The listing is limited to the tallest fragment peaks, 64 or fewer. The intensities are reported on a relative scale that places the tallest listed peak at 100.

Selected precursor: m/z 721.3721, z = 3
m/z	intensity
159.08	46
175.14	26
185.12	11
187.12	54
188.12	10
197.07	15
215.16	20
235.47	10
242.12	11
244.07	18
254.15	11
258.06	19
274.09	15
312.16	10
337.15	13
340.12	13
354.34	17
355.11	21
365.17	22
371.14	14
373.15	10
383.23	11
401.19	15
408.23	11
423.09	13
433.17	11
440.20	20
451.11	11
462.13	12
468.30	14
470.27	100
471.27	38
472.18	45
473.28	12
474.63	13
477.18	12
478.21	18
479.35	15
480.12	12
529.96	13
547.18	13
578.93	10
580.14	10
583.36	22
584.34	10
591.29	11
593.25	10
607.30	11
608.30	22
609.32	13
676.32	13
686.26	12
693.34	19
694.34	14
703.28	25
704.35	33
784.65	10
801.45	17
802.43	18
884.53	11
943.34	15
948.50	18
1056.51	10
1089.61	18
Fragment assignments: 470.27 -> y4; 187.12 -> a2; 159.08 -> imm(W); 472.18 -> b4; 471.27 -> y4 isotope; 175.14 -> y1; 608.30 -> b11^2+; 583.36 -> y5; 215.16 -> b2; 948.50 -> y7; 801.45 -> y6; 401.19 -> b3; 197.07 -> b2-18; 274.09 -> y2; 473.28 -> b4 isotope; 383.23 -> b3-18; 373.15 -> y3 or a3; 584.34 -> y5 isotope
Proposed peptides:
- TLWAILDGTDQM[Oxidation]W[Dioxidation]LPVVR (strong)
Backbone bonds with an ion: 9 of 17 | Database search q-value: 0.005 | From protein: Phosphoglycerate mutase 2 (PGAM2, P15259) | Position in protein: 66-83 | Measured neutral mass: 2161.094 Da

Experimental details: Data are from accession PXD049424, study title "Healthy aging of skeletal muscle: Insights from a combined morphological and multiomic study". In terms of species, the sample is from Homo sapiens. Sample details: material: skeletal muscle biopsy; clinical group: healthy (no neuromuscular disorder); extract: whole tissue protein lysate, tryptic digest. The digest was prepared with trypsin. Data were collected with HCD fragmentation on Orbitrap Fusion Lumos. The fragment scans are low resolution (about ±0.5 m/z).